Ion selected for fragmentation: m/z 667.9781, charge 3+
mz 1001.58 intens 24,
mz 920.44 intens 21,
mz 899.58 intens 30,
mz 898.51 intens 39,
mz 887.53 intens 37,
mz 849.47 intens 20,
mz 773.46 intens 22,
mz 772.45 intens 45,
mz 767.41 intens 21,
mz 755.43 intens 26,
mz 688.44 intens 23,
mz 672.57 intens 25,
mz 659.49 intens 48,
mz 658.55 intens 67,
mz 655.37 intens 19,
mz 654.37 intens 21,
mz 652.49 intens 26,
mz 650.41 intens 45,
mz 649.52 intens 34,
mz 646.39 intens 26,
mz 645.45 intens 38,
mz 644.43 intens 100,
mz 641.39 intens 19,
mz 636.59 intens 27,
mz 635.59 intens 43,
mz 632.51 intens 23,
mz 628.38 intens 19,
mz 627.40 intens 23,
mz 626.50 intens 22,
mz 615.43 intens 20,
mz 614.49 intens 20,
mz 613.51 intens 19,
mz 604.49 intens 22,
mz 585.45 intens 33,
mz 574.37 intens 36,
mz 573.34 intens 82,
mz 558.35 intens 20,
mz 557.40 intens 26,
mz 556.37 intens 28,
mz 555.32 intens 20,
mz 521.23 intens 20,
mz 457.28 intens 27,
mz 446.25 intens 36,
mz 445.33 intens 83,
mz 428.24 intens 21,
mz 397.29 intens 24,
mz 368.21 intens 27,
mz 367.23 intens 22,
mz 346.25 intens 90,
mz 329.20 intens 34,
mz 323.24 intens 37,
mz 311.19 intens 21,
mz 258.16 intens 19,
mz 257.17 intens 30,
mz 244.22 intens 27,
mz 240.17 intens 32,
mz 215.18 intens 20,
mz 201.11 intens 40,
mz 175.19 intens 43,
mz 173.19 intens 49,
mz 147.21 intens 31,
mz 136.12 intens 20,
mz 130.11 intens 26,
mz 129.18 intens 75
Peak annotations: [(175.19, "y1+"), (346.25, "y3+"), (445.33, "y4+"), (573.34, "y5+"), (644.43, "y6+"), (772.45, "y7+"), (887.53, "y8+"), (201.11, "b2+"), (329.20, "b3+"), (457.28, "b4+"), (585.45, "b5+"), (428.24, "y4-NH3+"), (555.32, "y5-H2O+"), (556.37, "y5-NH3+"), (627.40, "y6-NH3+"), (755.43, "y7-NH3+"), (311.19, "b3-H2O+"), (654.37, "b6-H2O+"), (767.41, "b7-H2O+"), (173.19, "a2+"), (1001.58, "y9+ or b9+"), (574.37, "y5+ M+1"), (645.45, "y6+ M+1")]
Best match: AEQQQSIDTNDQAQVGNR
Chance of being right: 99%
Elemental formula: C78H128N28O34; Mass error: -1.1 ppm; Matched intensity: 45%; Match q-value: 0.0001; From protein: Uncharacterized protein (A0A913X1R2); Residues: 131-148; Taxon: Exaiptasia diaphana; Neutral mass: 2000.912 Da; Residues the ladder does not order: A1-E2, S6-N10, G16-N17

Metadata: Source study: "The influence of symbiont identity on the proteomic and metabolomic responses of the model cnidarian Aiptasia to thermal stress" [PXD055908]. The sample originates from Exaiptasia diaphana. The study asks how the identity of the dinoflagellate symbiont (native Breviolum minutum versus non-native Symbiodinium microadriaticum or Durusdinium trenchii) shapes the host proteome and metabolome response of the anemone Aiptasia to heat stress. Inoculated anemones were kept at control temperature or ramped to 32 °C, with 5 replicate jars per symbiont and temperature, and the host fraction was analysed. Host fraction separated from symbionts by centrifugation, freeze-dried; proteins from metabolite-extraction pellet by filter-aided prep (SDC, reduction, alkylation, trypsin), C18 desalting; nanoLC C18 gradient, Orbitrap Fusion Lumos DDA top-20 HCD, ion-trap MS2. The protease here was trypsin. The instrument was Orbitrap Fusion Lumos, and the fragmentation method was HCD. Fragments were measured at unit resolution, so match them within 0.5 m/z.